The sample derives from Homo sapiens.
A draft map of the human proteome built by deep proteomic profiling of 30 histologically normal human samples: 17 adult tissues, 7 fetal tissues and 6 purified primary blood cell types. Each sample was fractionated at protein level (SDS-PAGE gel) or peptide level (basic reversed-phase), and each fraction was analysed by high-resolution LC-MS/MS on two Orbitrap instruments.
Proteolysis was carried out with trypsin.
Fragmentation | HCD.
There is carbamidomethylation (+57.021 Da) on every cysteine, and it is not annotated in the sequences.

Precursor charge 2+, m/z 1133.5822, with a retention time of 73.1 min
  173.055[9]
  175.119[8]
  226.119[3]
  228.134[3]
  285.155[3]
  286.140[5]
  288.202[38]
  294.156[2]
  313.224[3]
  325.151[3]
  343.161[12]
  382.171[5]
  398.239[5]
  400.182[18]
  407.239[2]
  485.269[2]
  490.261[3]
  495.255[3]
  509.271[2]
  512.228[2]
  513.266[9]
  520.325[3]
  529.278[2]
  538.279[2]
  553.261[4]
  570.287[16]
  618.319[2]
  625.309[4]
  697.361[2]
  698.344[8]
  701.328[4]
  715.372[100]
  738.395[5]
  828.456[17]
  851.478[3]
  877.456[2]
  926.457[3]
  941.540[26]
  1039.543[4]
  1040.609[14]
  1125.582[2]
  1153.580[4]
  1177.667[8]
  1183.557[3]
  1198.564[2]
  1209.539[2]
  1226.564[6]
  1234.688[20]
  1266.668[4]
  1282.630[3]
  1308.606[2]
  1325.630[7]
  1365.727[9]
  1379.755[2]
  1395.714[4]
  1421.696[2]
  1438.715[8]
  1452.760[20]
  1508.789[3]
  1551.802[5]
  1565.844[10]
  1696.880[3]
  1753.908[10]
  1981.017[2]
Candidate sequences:
* [+43.0058]-ELGGLGMLSMGHVLIPQSDLR (prob. 90%)
Modified residues: carbamylation on the N-terminus | Error: -4.9 ppm | Explained intensity: 85% | Backbone bonds with an ion: 19 of 20 | Source protein: Pre-mRNA-processing-splicing factor 8 (PRPF8, Q6P2Q9) | Organism: Homo sapiens | Precursor neutral mass: 2265.150 Da | Stretches of unproven order: S18-D19
Identified fragments: y1 +R = 175.119; y2 +L = 288.202; y4 +SD = 490.261; y5 +Q = 618.319; y6 +P = 715.372; y7 +I = 828.456; y8 +L = 941.540; y9 +V = 1040.609; y10 +H = 1177.667; y11 +G = 1234.688; y12 +M = 1365.727; y13 +S = 1452.760; y14 +L = 1565.844; y15 +M = 1696.880; y16 +G = 1753.908; y16^2+ = 877.456; y19 +GGL = 1981.017; b1 +[+43.0058]-E = 173.055; b2 +L = 286.140; b3 +G = 343.161; b4 +G = 400.182; b5 +L = 513.266; b6 +G = 570.287; b7 +M = 701.328; b12 = 1226.564; b13 +V = 1325.630; b14 +L = 1438.715; b15 +I = 1551.802; y6-H2O = 697.361; y6-NH3 = 698.344; b3-H2O = 325.151; b4-H2O = 382.171; b5-H2O = 495.255; a5 = 485.269; a12 = 1198.564; internal PQ = 226.119; internal LGG = 228.134; internal GGLG = 285.155; internal GHV = 294.156; internal GHVL = 407.239